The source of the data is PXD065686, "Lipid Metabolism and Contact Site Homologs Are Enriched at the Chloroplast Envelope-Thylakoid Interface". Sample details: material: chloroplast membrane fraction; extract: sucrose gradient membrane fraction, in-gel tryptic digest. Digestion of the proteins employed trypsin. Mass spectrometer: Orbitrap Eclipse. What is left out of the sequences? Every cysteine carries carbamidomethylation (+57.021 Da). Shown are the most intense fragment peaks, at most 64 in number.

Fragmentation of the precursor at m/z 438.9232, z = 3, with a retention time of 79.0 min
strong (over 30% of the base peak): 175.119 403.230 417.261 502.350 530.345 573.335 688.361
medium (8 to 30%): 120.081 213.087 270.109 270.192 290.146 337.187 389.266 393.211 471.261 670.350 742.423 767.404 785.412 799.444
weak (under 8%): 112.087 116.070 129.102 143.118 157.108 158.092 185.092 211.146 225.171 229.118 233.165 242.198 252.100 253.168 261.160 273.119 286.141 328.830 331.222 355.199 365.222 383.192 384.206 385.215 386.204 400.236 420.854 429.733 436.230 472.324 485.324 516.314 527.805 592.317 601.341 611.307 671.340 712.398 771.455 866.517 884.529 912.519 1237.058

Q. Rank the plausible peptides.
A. RIFLPDGLLDR [confident]

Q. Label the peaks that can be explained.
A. immonium R-NH3 = 112.087, immonium F = 120.081, y1-H2O = 157.108, y1-NH3 = 158.092, y1 = 175.119, internal PD-CO = 185.092, internal LP = 211.146, internal PD = 213.087, internal LD = 229.118, internal IF-CO = 233.165, a2 = 242.198, b2-NH3 = 253.168, internal IF = 261.160, internal PDG = 270.109, b2 = 270.192, y2-NH3 = 273.119, internal DGL = 286.141, y2 = 290.146, internal LPDG = 383.192, y7-H2O^2 = 384.206, y3-H2O = 385.215, y3-NH3 = 386.204, a3 = 389.266, y7^2 = 393.211, b3-NH3 = 400.236, y3 = 403.230, b3 = 417.261, a4 = 502.350, y4 = 516.314, b4 = 530.345, y5 = 573.335, internal PDGLLD = 611.307, y6-H2O = 670.350, y6-NH3 = 671.340, y6 = 688.361, b6 = 742.423, y7-H2O = 767.404, a7 = 771.455, y7 = 785.412, b7 = 799.444

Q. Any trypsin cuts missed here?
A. Uncut after R1; total 1.

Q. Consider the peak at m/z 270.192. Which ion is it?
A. Ion b2 is the peak at m/z 270.192: the first 2 residues (RI), charge 1+.